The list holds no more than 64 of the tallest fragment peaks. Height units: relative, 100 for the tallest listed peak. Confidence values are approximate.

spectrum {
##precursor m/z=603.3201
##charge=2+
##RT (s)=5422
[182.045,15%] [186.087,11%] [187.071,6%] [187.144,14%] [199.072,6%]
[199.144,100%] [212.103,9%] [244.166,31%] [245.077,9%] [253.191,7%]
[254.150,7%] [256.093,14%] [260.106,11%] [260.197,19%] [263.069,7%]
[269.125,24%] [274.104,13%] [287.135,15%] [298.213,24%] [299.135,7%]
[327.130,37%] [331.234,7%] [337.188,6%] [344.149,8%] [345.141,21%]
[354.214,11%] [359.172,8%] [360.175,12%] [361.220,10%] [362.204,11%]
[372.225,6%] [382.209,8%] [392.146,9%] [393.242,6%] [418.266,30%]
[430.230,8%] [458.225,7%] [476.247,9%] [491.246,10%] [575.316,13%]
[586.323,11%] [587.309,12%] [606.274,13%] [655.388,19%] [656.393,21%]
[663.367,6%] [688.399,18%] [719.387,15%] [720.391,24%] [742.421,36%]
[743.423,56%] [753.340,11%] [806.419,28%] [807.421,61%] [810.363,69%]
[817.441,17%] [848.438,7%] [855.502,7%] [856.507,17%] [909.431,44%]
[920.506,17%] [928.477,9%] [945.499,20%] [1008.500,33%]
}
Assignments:
ion	m/z
b3+	186.087
b4-H2O+	269.125
b4+	287.135
b5-H2O+	382.209
y7-CH4SO+	655.388
y7+	719.387
y8-CH4SO+	742.421
y8+	806.419
y9-CH4SO+	855.502
Sequence: GGATLSGGGLM[Oxidation]LR (strong)
Chemical formula: C49H88N16O17S
Bonds covered: 4 of 12
From protein: Uncharacterized protein (CT1012, Q8KDN3)
Residues: 113-125
Precursor neutral mass: 1204.626 Da
Residues the ladder does not order: G1-A3, G7-R13
Probable co-eluting peptide: VVVVGFDENTK [z=2] - b2+ 199.144, b3+ 298.213, y3+ 362.204, y4+ 491.246, y5+ 606.274, y6+ 753.340, y7+ 810.363, y8+ 909.431, y9+ 1008.500

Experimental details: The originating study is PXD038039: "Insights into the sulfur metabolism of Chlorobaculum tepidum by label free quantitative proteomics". Origin (species): Chlorobaculum tepidum TLS. The sample: material: whole cell lysate; time: 40 hours post incubation. Proteins were digested with trypsin. Fragment ions were generated by HCD.